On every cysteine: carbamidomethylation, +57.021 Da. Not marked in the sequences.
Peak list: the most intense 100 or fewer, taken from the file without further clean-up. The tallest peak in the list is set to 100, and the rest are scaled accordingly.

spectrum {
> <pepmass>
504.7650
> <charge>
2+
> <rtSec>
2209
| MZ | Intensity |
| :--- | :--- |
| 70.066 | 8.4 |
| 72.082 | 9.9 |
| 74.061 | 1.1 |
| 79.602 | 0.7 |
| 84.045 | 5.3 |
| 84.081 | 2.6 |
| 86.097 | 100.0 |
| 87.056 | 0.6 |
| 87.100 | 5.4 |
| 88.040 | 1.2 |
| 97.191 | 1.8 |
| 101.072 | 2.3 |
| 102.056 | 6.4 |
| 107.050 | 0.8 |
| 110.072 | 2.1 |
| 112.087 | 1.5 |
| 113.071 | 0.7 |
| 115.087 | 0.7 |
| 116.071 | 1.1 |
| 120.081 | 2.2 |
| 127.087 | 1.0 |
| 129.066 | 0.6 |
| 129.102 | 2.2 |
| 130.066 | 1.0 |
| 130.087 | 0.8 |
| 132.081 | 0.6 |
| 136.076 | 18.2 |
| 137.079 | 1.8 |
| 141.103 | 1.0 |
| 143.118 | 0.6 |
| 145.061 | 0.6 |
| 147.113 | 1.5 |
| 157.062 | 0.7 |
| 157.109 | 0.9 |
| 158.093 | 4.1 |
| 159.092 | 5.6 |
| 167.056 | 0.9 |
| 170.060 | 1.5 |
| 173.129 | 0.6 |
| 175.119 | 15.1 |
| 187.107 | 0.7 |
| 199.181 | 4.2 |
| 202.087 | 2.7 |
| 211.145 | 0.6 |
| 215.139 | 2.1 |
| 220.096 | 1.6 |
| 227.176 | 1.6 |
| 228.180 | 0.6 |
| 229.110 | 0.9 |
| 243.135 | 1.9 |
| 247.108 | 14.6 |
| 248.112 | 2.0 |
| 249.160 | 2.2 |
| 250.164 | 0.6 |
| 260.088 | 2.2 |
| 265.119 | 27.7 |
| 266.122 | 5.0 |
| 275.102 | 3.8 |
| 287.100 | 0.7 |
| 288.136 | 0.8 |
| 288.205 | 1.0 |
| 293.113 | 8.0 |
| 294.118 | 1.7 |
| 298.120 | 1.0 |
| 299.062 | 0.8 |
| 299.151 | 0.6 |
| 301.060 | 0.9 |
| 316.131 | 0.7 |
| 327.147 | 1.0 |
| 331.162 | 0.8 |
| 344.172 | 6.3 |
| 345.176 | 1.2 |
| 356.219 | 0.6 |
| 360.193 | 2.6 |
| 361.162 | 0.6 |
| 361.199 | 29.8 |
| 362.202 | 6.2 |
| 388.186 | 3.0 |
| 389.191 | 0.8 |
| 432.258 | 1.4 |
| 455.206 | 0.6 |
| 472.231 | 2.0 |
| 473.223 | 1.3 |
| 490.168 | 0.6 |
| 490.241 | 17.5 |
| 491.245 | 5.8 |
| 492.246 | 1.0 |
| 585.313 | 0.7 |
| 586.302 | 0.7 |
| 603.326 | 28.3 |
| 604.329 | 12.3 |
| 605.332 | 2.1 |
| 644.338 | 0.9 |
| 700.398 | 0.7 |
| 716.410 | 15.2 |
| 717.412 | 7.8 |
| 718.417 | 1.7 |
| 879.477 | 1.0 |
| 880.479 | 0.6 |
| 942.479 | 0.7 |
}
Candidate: EYILEWR
Confidence: 99%
Mods: none | Calculated monoisotopic mass: 1007.5076 Da | Matched intensity: 80% | Backbone bonds with an ion: 6 of 6 | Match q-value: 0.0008 | From protein: TnT (TpnT, A0A7D5FZP1) | Protein positions: 53-59
Peak assignments: 86.097 immonium L/I, 361.199 y2, 603.326 y4, 265.119 a2, 136.076 immonium Y, 490.241 y3, 716.410 y5, 175.119 y1, 604.329 y4 iso1, 293.113 b2, 717.412 y5 iso1, 102.056 a1, 344.172 y2-NH3, 362.202 y2 iso1, 491.245 y3 iso1, 159.092 immonium W, 87.100 immonium L/I iso1, 84.045 immonium E-H2O, 266.122 a2 iso1, 199.181 internal IL-CO, 158.093 y1-NH3, 275.102 b2-H2O, 388.186 b3-H2O, 215.139 internal LE-CO, 605.332 y4 iso2, 472.231 y3-H2O, 243.135 internal LE, 137.079 immonium Y iso1, 294.118 b2 iso1, 718.417 y5 iso2, 227.176 internal IL, 112.087 immonium R-NH3, 345.176 y2-NH3 iso1, 879.477 y6, 492.246 y3 iso2, 298.120 internal EW-H2O, 157.109 y1-H2O, 288.136 internal EW-CO, 389.191 b3-H2O iso1, 586.302 y4-NH3, 585.313 y4-H2O, 316.131 internal EW, 356.219 internal ILE, 228.180 internal IL iso1, 880.479 y6 iso1

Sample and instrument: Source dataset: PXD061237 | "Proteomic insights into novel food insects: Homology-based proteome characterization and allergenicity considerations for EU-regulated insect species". Conditions of this sample: material: dried whole insect powder. Enzyme: trypsin. Acquired on Q Exactive HF.